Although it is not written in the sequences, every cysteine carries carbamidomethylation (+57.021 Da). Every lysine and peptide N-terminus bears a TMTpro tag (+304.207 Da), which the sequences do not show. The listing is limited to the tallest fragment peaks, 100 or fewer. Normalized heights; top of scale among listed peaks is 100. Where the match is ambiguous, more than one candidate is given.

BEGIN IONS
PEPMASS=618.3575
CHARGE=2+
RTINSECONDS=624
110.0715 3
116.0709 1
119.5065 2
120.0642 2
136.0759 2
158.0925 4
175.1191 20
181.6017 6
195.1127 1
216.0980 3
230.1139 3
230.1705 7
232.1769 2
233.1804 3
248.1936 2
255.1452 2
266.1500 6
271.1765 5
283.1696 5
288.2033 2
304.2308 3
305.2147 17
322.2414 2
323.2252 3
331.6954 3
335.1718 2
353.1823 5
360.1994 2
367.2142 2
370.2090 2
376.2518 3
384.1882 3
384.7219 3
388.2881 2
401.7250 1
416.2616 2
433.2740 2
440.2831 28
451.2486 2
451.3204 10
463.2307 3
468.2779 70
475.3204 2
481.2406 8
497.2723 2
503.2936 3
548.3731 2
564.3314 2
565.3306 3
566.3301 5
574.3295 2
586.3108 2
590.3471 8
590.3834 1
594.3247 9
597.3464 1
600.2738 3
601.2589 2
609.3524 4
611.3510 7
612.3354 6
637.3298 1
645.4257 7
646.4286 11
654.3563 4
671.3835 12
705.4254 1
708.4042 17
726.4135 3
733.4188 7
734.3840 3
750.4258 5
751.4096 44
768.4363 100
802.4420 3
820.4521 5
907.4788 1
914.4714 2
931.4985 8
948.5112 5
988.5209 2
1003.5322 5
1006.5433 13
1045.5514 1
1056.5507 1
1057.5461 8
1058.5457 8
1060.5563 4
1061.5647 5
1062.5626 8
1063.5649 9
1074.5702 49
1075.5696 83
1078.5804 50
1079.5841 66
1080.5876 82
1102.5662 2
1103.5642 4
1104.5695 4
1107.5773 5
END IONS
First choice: YPPASQLR (confidence 0.99)
Modifications: only the fixed ones
Bond coverage: 7 of 7
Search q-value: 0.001
Organism: Mus musculus
Measured neutral mass: 1234.700 Da
Residues the ladder does not order: none
Ion assignments: y1 +R 175.1191, y2 +L 288.2033, y3 +Q 416.2616, y4 +S 503.2936, y5 +A 574.3295, y6 +P 671.3835, y7 +P 768.4363, y7++ 384.7219, b1 +Y 468.2779, b2 +P 565.3306, b4 +PA 733.4188, b5 +S 820.4521, b6 +Q 948.5112, y1-NH3 158.0925, y2-NH3 271.1765, y6-NH3 654.3563, y7-H2O 750.4258, y7-NH3 751.4096, b5-H2O 802.4420, a1 440.2831, a4 705.4254, parent-H2O++ 609.3524, internal PPA 266.1500, internal PPAS 353.1823, internal PASQ 384.1882, internal PPASQ 481.2406, internal PASQL 497.2723, internal PPASQL 594.3247, immonium Y 136.0759, intact tag 305.2147

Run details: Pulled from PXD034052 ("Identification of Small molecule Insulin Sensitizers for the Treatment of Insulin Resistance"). The sample originates from Mus musculus. Digestion enzyme: trypsin. Instrument: Orbitrap Eclipse (fragmentation by HCD).